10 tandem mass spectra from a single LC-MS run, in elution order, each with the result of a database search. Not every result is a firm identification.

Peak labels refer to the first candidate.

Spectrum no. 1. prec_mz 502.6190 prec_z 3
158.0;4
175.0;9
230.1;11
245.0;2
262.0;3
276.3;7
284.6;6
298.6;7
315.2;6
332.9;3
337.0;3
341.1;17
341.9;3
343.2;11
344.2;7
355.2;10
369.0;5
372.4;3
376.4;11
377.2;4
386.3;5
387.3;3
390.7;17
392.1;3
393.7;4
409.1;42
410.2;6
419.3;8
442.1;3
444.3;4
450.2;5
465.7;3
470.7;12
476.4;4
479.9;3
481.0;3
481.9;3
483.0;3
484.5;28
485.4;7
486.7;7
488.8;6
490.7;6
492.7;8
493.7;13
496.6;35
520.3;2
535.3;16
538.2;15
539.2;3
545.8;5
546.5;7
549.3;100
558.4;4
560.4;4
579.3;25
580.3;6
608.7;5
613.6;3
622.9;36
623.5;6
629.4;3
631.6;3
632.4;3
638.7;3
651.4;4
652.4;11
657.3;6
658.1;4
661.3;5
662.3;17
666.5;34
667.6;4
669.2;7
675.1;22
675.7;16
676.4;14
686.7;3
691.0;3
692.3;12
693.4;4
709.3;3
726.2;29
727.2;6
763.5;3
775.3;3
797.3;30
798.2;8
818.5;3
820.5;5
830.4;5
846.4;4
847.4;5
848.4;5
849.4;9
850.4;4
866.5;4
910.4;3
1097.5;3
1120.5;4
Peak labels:
* 175.0 = y1 +R
* 262.0 = y2 +S
* 409.1 = y3 +F
* 538.2 = y4 +E
* 669.2 = y5 +M
* 726.2 = y6 +G
* 797.3 = y7 +A
* 910.4 = y8 +I
* 1120.5 = y10 +PI
* 386.3 = b1 +[TMT6plex]-R
* 419.3 = b6^2
* 484.5 = b7^2 +M
* 1097.5 = b8 +E
* 549.3 = b8^2
* 622.9 = b9^2 +F
* 666.5 = b10^2 +S
* 579.3 = b3-NH3
* 692.3 = b4-NH3
* 355.2 = b4^2 or y6-NH3^2
* 496.6 = precursor-H2O^3
* 410.2 = y3 M+1
* 539.2 = y4 M+1
* 580.3 = b3-NH3 M+1
* 693.4 = b4-NH3 M+1
* 727.2 = y6 M+1
* 798.2 = y7 M+1
Call: [TMT6plex]-RPIIAGMEFSR (99%)
Calculated monoisotopic mass: 1504.8387 Da
Error: -2.3 ppm
Cleavages seen: 9 of 10

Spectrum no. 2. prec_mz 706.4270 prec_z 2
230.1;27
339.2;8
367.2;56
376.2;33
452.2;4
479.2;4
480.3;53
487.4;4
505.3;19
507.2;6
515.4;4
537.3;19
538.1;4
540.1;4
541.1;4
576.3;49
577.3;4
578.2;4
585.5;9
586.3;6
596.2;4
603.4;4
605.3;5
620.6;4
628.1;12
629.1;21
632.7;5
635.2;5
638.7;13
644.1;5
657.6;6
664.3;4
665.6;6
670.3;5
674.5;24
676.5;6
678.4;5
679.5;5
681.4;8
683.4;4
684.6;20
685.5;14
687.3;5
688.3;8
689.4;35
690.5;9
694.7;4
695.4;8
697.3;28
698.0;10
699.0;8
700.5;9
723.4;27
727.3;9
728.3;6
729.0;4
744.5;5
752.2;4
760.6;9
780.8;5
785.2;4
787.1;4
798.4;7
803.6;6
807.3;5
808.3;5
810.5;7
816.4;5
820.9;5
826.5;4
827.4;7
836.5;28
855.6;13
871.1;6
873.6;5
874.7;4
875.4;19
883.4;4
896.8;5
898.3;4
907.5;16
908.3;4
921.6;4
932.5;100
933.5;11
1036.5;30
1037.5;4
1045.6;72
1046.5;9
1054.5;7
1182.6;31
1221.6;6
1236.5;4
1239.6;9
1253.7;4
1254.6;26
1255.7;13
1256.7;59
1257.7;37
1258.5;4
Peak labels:
* 376.2 = y1 +K[TMT6plex]
* 505.3 = y2 +E
* 576.3 = y3 +A
* 689.4 = y4 +L
* 875.4 = y5 +W
* 932.5 = y6 +G
* 1045.6 = y7 +L
* 367.2 = b1 +[TMT6plex]-H
* 480.3 = b2 +L
* 537.3 = b3 +G
* 723.4 = b4 +W
* 836.5 = b5 +L
* 907.5 = b6 +A
* 1036.5 = b7 +E
* 339.2 = a1
* 452.2 = a2
* 695.4 = a4
* 697.3 = precursor-H2O^2
* 538.1 = b3 M+1
* 577.3 = y3 M+1
* 690.5 = y4 M+1
* 933.5 = y6 M+1
* 1037.5 = b7 M+1
* 1046.5 = y7 M+1
Call: [TMT6plex]-HLGWLAEK[TMT6plex] (99%)
Calculated monoisotopic mass: 1410.8389 Da
Error: +0.4 ppm
Cleavages seen: 7 of 7

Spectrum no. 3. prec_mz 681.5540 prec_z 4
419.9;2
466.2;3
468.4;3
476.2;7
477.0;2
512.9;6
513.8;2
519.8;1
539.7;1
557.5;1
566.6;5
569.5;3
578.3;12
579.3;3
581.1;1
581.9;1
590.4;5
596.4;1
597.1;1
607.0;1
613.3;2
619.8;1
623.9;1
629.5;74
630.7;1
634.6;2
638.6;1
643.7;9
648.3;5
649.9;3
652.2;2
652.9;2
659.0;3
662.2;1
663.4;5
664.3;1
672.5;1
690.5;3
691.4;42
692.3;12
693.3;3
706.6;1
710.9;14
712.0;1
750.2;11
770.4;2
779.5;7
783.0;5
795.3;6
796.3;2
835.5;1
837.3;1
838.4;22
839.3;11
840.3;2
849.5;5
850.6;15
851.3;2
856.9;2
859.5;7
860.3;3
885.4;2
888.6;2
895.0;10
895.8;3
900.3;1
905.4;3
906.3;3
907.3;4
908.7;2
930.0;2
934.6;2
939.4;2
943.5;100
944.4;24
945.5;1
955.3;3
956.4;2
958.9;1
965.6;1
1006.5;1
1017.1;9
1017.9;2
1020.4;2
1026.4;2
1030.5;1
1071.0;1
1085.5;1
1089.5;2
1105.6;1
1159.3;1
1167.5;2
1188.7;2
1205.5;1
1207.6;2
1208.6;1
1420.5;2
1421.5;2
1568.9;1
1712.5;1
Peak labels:
* 476.2 = y3 +WDR
* 648.3 = y5 +GD
* 795.3 = y6 +F
* 955.3 = y7 +C[Carbamidomethyl]
* 1026.4 = y8 +A
* 710.9 = y11^2 +PC[Carbamidomethyl]H
* 779.5 = y12^2 +H
* 859.5 = y13^2 +C[Carbamidomethyl]
* 895.0 = y14^2 +A
* 943.5 = y15^2 +P
* 629.5 = y15^3
* 1017.1 = y16^2 +F
* 578.3 = b4
* 691.4 = b5 +I
* 838.4 = b6 +F
* 652.2 = b10^2
* 849.5 = b13^2 +PC[Carbamidomethyl]H
* 750.2 = b18^3
* 770.4 = y12-H2O^2
* 663.4 = a5
* 850.6 = b20^3 or y13-H2O^2
* 477.0 = y3 M+1
* 579.3 = b4 M+1
* 692.3 = b5 M+1
* 796.3 = y6 M+1
* 839.3 = b6 M+1
* 956.4 = y7 M+1
Call: [TMT6plex]-GFSGIFPAC[Carbamidomethyl]HPC[Carbamidomethyl]HAC[Carbamidomethyl]FGDWDR (99%)
Calculated monoisotopic mass: 2722.1831 Da
Error: +1.4 ppm
Cleavages seen: 12 of 20

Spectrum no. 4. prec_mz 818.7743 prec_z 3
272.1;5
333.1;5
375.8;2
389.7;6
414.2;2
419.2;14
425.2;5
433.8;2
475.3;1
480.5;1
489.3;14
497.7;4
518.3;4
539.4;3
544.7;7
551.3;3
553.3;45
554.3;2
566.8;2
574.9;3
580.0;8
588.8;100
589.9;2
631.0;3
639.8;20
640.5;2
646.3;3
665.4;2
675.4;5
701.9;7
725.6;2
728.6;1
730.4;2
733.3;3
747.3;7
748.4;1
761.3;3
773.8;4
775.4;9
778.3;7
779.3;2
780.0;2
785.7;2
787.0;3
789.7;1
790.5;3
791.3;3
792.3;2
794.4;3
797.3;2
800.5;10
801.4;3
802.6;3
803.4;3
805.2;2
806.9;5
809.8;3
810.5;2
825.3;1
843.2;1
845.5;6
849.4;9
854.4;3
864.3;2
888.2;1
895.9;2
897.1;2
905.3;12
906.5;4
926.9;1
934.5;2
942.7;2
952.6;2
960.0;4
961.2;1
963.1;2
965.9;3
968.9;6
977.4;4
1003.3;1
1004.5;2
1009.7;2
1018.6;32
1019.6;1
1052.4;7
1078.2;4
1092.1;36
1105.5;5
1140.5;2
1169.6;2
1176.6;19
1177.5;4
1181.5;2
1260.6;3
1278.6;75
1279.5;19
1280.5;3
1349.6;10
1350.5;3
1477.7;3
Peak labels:
* 272.1 = y2 +PR
* 419.2 = y3 +F
* 518.3 = y4 +V
* 646.3 = y5 +Q
* 747.3 = y6 +T
* 905.3 = y8 +SA
* 1052.4 = y9 +F
* 1181.5 = y10 +E
* 1278.6 = y11 +P
* 639.8 = y11^2
* 1349.6 = y12 +A
* 1477.7 = y13 +Q
* 551.3 = b3 +[TMT6plex]-ALH
* 665.4 = b4 +N
* 333.1 = b4^2
* 778.3 = b5 +L
* 389.7 = b5^2
* 849.4 = b6 +A
* 425.2 = b6^2
* 977.4 = b7 +Q
* 489.3 = b7^2
* 1105.5 = b8 +Q
* 553.3 = b8^2
* 1176.6 = b9 +A
* 588.8 = b9^2
* 701.9 = b11^2 +PE
* 775.4 = b12^2 +F
* 854.4 = b14^2 +SA
* 968.9 = b16^2 +TQ
* 1018.6 = b17^2 +V
* 1092.1 = b18^2 +F
* 1140.5 = b19^2 +P
* 800.5 = y7-H2O
* 1260.6 = y11-H2O
* 761.3 = b5-NH3
* 580.0 = b9-H2O^2
* 748.4 = y6 M+1
* 779.3 = b5 M+1
* 906.5 = y8 M+1
* 1177.5 = b9 M+1
* 1279.5 = y11 M+1
* 1350.5 = y12 M+1
Call: [TMT6plex]-ALHNLAQQAPEFSATQVFPR (99%)
Calculated monoisotopic mass: 2453.3018 Da
Error: -0.3 ppm
Cleavages seen: 16 of 19

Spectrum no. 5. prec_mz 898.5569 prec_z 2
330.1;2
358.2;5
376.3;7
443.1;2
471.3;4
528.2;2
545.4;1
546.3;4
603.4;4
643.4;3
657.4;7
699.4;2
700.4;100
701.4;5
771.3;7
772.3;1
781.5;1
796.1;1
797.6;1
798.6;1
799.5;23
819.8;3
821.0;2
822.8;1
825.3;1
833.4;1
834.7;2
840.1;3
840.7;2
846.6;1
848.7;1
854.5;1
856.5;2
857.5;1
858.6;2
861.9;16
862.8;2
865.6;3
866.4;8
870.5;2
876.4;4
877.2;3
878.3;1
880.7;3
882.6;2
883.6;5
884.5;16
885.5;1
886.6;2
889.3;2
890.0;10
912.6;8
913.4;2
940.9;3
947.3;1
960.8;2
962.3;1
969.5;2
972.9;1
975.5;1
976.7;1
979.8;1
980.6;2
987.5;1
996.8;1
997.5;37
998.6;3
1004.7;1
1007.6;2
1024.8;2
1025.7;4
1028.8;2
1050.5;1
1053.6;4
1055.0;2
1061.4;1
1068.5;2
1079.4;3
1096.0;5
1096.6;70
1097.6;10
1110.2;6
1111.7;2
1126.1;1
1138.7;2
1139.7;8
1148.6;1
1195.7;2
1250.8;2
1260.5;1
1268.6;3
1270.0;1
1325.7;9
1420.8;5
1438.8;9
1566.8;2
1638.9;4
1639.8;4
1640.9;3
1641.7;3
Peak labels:
* 376.3 = y1 +K[TMT6plex]
* 546.3 = y3 +GI
* 603.4 = y4 +G
* 700.4 = y5 +P
* 799.5 = y6 +V
* 912.6 = y7 +I
* 1025.7 = y8 +L
* 1139.7 = y9 +N
* 1268.6 = y10 +E
* 1325.7 = y11 +G
* 1438.8 = y12 +I
* 358.2 = b1 +[TMT6plex]-Q
* 657.4 = b4 +IGE
* 771.3 = b5 +N
* 884.5 = b6 +L
* 997.5 = b7 +I
* 1096.6 = b8 +V
* 1007.6 = y8-H2O
* 866.4 = b6-H2O
* 969.5 = a7
* 701.4 = y5 M+1
* 772.3 = b5 M+1
* 885.5 = b6 M+1
* 913.4 = y7 M+1
* 998.6 = b7 M+1
* 1097.6 = b8 M+1
Call: [TMT6plex]-QIGENLIVPGGIK[TMT6plex] (99%)
Calculated monoisotopic mass: 1795.0973 Da
Error: +1.1 ppm
Cleavages seen: 11 of 12

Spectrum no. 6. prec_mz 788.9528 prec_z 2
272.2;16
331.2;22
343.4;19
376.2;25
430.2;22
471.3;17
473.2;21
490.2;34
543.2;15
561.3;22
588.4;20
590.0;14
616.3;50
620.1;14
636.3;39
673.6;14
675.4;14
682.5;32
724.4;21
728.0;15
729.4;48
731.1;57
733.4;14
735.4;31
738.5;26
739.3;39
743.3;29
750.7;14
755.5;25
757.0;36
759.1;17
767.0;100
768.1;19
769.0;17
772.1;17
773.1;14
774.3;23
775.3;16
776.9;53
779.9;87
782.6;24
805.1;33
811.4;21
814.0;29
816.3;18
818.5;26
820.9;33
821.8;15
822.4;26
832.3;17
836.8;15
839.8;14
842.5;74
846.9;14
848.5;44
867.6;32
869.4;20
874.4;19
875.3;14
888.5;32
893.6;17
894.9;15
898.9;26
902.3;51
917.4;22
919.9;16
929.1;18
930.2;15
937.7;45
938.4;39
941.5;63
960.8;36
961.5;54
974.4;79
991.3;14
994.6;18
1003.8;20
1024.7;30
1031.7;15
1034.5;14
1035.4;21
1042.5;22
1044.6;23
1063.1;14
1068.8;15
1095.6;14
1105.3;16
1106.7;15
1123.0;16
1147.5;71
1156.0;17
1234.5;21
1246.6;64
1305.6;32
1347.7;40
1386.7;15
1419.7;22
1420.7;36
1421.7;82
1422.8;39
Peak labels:
* 636.3 = y5
* 735.4 = y6 +V
* 848.5 = y7 +L
* 961.5 = y8 +L
* 1147.5 = y10 +GE
* 1246.6 = y11 +V
* 331.2 = b1 +[TMT6plex]-T
* 430.2 = b2 +V
* 616.3 = b4 +GE
* 729.4 = b5 +L
* 842.5 = b6 +L
* 941.5 = b7 +V
* 1042.5 = b8 +T
* 779.9 = precursor-H2O^2
Call: [TMT6plex]-TVGELLVTIC[Carbamidomethyl]SR (99%)
Calculated monoisotopic mass: 1575.8857 Da
Error: +3.4 ppm
Cleavages seen: 7 of 11

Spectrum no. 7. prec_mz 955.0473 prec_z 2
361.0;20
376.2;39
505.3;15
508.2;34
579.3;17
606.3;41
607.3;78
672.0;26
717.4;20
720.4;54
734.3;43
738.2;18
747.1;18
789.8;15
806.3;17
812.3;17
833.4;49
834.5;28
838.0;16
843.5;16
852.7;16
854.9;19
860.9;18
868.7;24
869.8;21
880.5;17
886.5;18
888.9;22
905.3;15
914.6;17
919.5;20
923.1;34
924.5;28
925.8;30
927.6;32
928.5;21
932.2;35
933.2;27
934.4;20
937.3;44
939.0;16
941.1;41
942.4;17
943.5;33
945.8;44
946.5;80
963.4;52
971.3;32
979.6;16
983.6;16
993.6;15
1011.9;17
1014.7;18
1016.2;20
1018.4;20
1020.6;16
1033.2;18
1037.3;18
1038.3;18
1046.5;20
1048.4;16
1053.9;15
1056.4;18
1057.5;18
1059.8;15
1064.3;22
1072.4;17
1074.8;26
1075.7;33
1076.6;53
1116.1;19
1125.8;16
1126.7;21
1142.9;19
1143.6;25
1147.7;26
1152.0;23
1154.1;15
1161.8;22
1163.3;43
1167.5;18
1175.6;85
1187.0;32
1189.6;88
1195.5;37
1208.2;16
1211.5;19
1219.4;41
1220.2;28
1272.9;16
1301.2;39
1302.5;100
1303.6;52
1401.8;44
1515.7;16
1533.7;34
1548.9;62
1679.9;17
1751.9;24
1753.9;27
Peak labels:
* 376.2 = y1 +K[TMT6plex]
* 505.3 = y2 +E
* 606.3 = y3 +T
* 734.3 = y4 +Q
* 833.4 = y5 +V
* 946.5 = y6 +L
* 1075.7 = y7 +E
* 1189.6 = y8 +N
* 1302.5 = y9 +L
* 1401.8 = y10 +V
* 1548.9 = y11 +F
* 361.0 = b1 +[TMT6plex]-M
* 508.2 = b2 +F
* 607.3 = b3 +V
* 720.4 = b4 +L
* 963.4 = b6 +NE
* 1076.6 = b7 +L
* 1175.6 = b8 +V
* 1533.7 = b11 +QTE
* 717.4 = y4-NH3
* 1515.7 = b11-H2O
* 579.3 = a3
* 945.8 = precursor-H2O^2
Call: [TMT6plex]-MFVLNELVQTEK[TMT6plex] (99%)
Calculated monoisotopic mass: 1908.0796 Da
Error: +0.2 ppm
Cleavages seen: 11 of 11

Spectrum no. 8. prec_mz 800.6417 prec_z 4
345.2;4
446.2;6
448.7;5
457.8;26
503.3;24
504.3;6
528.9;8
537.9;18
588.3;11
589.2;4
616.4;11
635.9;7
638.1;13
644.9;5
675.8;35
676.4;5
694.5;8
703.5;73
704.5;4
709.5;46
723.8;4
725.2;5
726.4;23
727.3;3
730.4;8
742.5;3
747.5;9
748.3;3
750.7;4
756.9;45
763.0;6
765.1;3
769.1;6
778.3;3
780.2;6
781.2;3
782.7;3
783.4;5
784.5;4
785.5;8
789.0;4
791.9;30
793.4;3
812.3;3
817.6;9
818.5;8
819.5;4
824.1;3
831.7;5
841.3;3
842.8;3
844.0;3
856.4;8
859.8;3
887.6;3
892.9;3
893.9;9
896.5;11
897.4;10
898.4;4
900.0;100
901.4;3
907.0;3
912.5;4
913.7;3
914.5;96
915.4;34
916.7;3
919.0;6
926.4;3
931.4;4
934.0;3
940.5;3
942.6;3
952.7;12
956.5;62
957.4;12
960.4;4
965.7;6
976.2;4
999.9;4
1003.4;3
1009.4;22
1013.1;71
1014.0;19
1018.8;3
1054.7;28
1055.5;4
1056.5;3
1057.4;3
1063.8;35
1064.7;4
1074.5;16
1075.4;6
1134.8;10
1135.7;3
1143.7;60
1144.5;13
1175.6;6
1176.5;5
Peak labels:
* 446.2 = y4
* 503.3 = y5 +G
* 616.4 = y6 +L
* 730.4 = y7 +N
* 817.6 = y8 +S
* 914.5 = y9 +P
* 457.8 = y9^2
* 1074.5 = y10 +C[Carbamidomethyl]
* 537.9 = y10^2
* 1175.6 = y11 +T
* 588.3 = y11^2
* 952.7 = y24^3
* 931.4 = b5
* 900.0 = b12^2
* 956.5 = b13^2 +I
* 1013.1 = b14^2 +L
* 1063.8 = b15^2 +T
* 1143.7 = b16^2 +C[Carbamidomethyl]
* 896.5 = y9-H2O
* 1054.7 = b15-H2O^2
* 504.3 = y5 M+1
* 915.4 = y9 M+1
* 1075.4 = y10 M+1
* 1176.5 = y11 M+1
Call: [TMT6plex]-DYEFM[Oxidation]WNPHLGYILTC[Carbamidomethyl]PSNLGTGLR (99%)
Calculated monoisotopic mass: 3198.5470 Da
Error: -2.9 ppm
Cleavages seen: 12 of 24

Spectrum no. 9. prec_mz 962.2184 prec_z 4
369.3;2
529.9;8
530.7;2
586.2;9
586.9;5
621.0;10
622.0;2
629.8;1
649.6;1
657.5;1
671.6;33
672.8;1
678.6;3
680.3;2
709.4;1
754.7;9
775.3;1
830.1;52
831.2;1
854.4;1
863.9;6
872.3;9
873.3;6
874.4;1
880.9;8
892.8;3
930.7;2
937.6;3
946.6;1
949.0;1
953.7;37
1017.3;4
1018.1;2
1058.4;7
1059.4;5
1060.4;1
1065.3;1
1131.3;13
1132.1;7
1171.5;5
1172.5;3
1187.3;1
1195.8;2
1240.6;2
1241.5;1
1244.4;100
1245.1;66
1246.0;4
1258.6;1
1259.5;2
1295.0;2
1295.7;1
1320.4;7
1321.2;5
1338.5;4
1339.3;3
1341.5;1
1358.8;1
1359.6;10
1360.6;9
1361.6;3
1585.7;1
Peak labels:
* 1017.3 = y18^2
* 678.6 = y18^3
* 1131.3 = y20^2 +PM
* 754.7 = y20^3
* 1244.4 = y22^2 +PE
* 830.1 = y22^3
* 872.3 = b5
* 1058.4 = b6 +W
* 529.9 = b6^2
* 1171.5 = b7 +L
* 586.2 = b7^2
* 1258.6 = b8 +S
* 1359.6 = b9 +T
* 621.0 = b8-H2O^2
* 873.3 = b5 M+1
* 1059.4 = b6 M+1
* 1172.5 = b7 M+1
* 1360.6 = b9 M+1
Call: [TMT6plex]-NDYSYWLSTPEPMPMSM[Oxidation]APITGENIRPFISR (45%) or [TMT6plex]-NDYSYWLSTPEPMPM[Oxidation]SMAPITGENIRPFISR (30%) or [TMT6plex]-NDYSYWLSTPEPM[Oxidation]PMSMAPITGENIRPFISR (15%)
Too few site-determining ions to place the modification firmly.

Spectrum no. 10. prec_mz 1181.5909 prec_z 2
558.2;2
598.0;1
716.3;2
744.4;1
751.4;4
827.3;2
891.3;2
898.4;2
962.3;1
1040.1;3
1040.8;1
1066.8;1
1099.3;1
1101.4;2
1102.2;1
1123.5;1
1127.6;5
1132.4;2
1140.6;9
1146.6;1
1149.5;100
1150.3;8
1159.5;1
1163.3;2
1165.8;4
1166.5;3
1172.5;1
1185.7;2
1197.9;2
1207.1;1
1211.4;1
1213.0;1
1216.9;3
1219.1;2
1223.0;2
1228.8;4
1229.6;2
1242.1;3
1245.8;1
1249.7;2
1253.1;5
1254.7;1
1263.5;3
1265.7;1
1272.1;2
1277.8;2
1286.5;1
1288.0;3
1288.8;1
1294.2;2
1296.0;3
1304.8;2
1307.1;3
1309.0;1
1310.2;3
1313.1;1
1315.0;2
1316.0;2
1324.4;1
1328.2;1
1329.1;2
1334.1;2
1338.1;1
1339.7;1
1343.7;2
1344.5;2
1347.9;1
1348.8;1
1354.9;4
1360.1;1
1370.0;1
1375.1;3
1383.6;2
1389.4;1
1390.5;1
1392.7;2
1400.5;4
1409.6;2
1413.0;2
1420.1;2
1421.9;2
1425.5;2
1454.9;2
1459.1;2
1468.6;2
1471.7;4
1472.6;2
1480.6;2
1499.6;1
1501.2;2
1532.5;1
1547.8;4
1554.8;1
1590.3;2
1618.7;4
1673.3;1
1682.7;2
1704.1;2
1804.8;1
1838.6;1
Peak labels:
* 751.4 = y6
* 1400.5 = y13
* 1471.7 = y14 +A
* 1618.7 = y15 +M[Oxidation]
* 1682.7 = b14
* 1383.6 = y13-NH3
* 1149.5 = a9
* 1472.6 = y14 M+1
Call: [TMT6plex]-SLQWM[Oxidation]AGGTFTGEALQYTR (90%)
Calculated monoisotopic mass: 2361.1626 Da
Error: +2.0 ppm
Cleavages seen: 5 of 18

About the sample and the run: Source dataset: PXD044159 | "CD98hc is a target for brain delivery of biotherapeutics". Sampled organism(s): Homo sapiens. Protease used: trypsin. Acquired on Orbitrap Fusion with CID. Fragment m/z values are accurate only to about 0.5.